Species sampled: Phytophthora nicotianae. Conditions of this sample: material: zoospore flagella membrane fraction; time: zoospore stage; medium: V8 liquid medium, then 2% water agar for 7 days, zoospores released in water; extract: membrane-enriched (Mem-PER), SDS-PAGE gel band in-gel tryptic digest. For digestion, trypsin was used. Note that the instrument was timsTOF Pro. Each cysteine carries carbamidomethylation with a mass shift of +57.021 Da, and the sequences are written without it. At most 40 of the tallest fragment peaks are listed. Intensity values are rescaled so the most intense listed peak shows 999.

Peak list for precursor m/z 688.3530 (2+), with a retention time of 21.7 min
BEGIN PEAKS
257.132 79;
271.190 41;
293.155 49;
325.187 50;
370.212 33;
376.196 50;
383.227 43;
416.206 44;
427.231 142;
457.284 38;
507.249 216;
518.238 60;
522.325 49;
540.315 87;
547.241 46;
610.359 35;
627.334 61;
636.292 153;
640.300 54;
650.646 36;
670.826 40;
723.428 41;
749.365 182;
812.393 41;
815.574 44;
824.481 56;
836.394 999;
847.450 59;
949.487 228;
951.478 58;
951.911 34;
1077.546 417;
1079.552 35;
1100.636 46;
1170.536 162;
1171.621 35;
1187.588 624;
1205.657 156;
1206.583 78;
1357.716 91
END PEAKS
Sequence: AVQQISLEMNSR (90%)
Elemental formula: C56H98N18O20S; Monoisotopic mass: 1374.6925 Da; Precursor error: -0.8 ppm; Share of listed intensity explained: 58%; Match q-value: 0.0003; Residues the ladder does not order: A1-Q3, L7-M9, N10-R12
What each peak is: 370.212 internal QQI | 376.196 y3 | 427.231 b4 | 540.315 b5 | 749.365 y6 | 836.394 y7 | 949.487 y8 | 1077.546 y9 | 1187.588 y10-H2O